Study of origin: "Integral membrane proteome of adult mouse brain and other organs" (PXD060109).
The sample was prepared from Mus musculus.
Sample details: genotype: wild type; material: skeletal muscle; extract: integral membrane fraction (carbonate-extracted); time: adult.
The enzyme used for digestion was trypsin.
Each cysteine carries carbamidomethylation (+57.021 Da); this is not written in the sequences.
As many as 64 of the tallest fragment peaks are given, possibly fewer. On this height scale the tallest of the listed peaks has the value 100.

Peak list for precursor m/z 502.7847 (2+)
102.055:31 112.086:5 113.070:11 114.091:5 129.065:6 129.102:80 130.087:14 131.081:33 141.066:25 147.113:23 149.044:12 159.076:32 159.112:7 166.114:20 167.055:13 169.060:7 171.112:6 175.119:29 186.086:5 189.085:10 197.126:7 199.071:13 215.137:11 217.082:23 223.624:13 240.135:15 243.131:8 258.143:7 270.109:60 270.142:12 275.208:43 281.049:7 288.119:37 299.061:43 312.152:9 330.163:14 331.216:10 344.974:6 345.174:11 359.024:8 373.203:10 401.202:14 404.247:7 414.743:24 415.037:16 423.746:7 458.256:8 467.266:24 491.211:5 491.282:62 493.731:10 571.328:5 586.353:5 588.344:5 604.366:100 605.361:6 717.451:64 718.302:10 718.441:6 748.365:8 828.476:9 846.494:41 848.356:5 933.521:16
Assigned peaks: 102.055 E immonium, 129.102 y(1)-H2O, 130.087 y(1)-NH3, 131.081 a(2), 141.066 b(2)-H2O, 147.113 y(1), 159.076 b(2), 199.071 int. SE-H2O, 217.082 int. SE, 240.135 int. EK-H2O, 258.143 int. EK, 270.109 b(3)-H2O, 275.208 y(2), 288.119 b(3), 330.163 int. SEI, 345.174 int. SEK, 401.202 b(4), 404.247 y(3), 414.743 y(7)-H2O(2+), 423.746 y(7)(2+), 458.256 y(8)-H2O(2+), 467.266 y(8)(2+), 491.282 y(4), 586.353 y(5)-H2O, 604.366 y(5), 717.451 y(6), 828.476 y(7)-H2O, 846.494 y(7), 933.521 y(8)
Best match: ASEIISEKK [very strong]
Chemical formula: C43H77N11O16 | Theoretical neutral mass: 1003.5550 Da | Cleavages seen: 8 of 8 | Protein: Nebulin (Neb, A0A571BF58) | Protein's organism: Mus musculus | Precursor neutral mass: 1003.555 Da